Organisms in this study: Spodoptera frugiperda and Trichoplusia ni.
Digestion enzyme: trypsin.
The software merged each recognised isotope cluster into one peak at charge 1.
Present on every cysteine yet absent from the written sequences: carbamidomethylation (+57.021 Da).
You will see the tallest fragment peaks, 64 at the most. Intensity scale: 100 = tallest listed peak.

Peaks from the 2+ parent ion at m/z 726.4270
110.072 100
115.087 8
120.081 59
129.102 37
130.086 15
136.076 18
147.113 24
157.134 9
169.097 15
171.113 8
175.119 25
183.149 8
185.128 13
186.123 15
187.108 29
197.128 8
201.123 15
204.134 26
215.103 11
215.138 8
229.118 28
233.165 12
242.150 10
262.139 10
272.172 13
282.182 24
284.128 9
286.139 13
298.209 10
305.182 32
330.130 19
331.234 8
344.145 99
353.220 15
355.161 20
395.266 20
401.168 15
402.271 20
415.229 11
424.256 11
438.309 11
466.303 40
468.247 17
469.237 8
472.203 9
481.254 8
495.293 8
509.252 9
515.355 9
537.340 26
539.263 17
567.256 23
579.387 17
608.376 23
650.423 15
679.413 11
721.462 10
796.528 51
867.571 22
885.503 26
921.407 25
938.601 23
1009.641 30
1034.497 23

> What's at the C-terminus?
Lysine, K.

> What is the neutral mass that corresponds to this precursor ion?
In daltons, 1450.839, from (m/z − 1.00728) × 2.

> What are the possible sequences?
LDDVAAAPALLALAK
Match probability: 99%

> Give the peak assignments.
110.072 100 ?
115.087 8 ?
120.081 59 ?
129.102 37 y1-H2O
130.086 15 y1-NH3
136.076 18 ?
147.113 24 y1
157.134 9 ?
169.097 15 ?
171.113 8 ?
175.119 25 ?
183.149 8 ?
185.128 13 ?
186.123 15 ?
187.108 29 ?
197.128 8 ?
201.123 15 a2
204.134 26 ?
215.103 11 ?
215.138 8 ?
229.118 28 b2
233.165 12 ?
242.150 10 internal VAA
262.139 10 ?
272.172 13 ?
282.182 24 internal PAL
284.128 9 ?
286.139 13 internal DVA
298.209 10 ?
305.182 32 ?
330.130 19 internal DDV
331.234 8 y3
344.145 99 b3
353.220 15 internal APAL
355.161 20 ?
395.266 20 internal PALL
401.168 15 internal DDVA
402.271 20 y4
415.229 11 ?
424.256 11 ?
438.309 11 ?
466.303 40 internal PALLA
468.247 17 ?
469.237 8 ?
472.203 9 ?
481.254 8 ?
495.293 8 ?
509.252 9 ?
515.355 9 y5
537.340 26 ?
539.263 17 ?
567.256 23 ?
579.387 17 internal PALLAL
608.376 23 ?
650.423 15 ?
679.413 11 ?
721.462 10 ?
796.528 51 y8
867.571 22 y9
885.503 26 ?
921.407 25 ?
938.601 23 y10
1009.641 30 y11
1034.497 23 ?

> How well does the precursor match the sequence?
The calculated m/z comes out at 726.4270, for an error of -0.1 ppm.

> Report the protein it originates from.
tRNA:m(4)X modification enzyme TRM13 (LOC118271132, A0A9R0ELH4, Spodoptera frugiperda), residues 260 to 274 (not unique: other genes encoding it, 1).